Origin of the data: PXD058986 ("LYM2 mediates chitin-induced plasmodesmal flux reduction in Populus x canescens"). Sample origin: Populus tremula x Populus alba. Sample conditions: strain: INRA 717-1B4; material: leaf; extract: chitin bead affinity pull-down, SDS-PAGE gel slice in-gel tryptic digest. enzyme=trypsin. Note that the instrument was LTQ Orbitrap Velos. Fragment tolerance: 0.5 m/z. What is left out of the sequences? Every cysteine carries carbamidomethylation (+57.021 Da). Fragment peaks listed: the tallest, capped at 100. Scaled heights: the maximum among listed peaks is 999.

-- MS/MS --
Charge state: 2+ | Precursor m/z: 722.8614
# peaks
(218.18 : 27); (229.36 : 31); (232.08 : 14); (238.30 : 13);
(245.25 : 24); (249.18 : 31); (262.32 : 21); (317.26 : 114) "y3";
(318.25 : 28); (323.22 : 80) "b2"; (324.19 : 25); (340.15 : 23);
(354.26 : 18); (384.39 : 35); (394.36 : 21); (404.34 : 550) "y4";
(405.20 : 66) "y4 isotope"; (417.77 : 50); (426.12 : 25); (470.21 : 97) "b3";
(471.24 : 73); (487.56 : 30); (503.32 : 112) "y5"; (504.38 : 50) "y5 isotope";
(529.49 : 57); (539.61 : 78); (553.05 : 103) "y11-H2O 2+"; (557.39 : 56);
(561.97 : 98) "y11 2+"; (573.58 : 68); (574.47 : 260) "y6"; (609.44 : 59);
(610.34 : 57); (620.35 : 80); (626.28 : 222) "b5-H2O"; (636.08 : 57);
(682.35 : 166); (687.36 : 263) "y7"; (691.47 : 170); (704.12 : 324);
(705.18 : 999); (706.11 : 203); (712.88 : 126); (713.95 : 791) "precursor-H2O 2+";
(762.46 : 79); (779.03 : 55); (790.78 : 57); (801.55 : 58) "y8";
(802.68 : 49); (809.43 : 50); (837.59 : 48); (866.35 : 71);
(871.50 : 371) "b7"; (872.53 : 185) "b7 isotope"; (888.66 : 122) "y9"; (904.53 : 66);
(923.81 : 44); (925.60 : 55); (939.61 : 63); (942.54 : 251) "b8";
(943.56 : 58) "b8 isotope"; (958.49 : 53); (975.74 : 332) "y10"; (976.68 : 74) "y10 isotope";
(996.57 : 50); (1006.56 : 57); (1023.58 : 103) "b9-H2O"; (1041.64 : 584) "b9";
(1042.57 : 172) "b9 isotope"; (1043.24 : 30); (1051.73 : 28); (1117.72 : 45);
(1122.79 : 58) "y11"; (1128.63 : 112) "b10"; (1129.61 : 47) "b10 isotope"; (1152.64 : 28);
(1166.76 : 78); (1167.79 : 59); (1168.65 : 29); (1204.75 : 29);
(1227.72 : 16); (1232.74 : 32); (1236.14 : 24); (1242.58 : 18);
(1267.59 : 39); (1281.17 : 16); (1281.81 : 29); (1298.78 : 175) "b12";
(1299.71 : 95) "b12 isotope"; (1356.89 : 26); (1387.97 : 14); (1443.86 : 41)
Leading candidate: [+27.9949]-FFM[+15.9949]SSNLAVSGLK
Conf.: probable
Explained intensity: 56%; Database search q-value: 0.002; Observed mass: 1443.708 Da